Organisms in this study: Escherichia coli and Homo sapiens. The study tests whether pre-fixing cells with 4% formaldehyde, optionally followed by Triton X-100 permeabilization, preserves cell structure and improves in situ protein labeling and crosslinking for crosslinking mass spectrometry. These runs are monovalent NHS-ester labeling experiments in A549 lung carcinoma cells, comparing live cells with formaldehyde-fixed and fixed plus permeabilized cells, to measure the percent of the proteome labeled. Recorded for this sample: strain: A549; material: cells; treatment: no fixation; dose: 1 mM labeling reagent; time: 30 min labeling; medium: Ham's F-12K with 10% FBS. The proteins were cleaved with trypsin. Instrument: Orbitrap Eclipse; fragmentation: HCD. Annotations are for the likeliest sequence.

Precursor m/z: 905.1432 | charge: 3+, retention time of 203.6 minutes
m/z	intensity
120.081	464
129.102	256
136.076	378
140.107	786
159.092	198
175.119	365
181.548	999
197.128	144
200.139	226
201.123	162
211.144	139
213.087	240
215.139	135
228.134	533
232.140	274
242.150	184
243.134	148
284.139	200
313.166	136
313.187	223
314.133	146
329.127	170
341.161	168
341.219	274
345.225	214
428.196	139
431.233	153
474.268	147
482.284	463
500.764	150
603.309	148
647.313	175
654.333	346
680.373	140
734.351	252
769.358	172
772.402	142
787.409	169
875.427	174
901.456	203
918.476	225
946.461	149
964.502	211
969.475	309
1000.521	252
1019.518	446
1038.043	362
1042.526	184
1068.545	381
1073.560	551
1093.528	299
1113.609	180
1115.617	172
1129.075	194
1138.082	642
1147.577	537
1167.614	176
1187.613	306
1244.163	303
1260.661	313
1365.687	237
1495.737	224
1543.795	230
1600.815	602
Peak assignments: 1600.815 = y13; 1147.577 = y9; 120.081 = imm(F); 1019.518 = y8; 175.119 = y1; 1260.661 = y10; 232.140 = y2; 734.351 = y6; 1000.521 = b9; 1543.795 = y12; 918.476 = y7; 313.187 = b2; 345.225 = y3; 901.456 = b8; 159.092 = imm(W); 1113.609 = b10; 787.409 = b7; 341.161 = int GPW; 500.764 = b9 2+; 603.309 = y5; 474.268 = y4; 772.402 = y12 2+
Sequence: K(+56.03)QFGAQANVIGPWIQTK(+56.03)MEEIGR - 0.60 or (+56.03)-KQFGAQANVIGPWIQTK(+56.03)MEEIGR - 0.30
Protein match: Alpha-actinin-1 (ACTN1, P12814)
Position in protein: 633-655
Precursor neutral mass: 2712.408 Da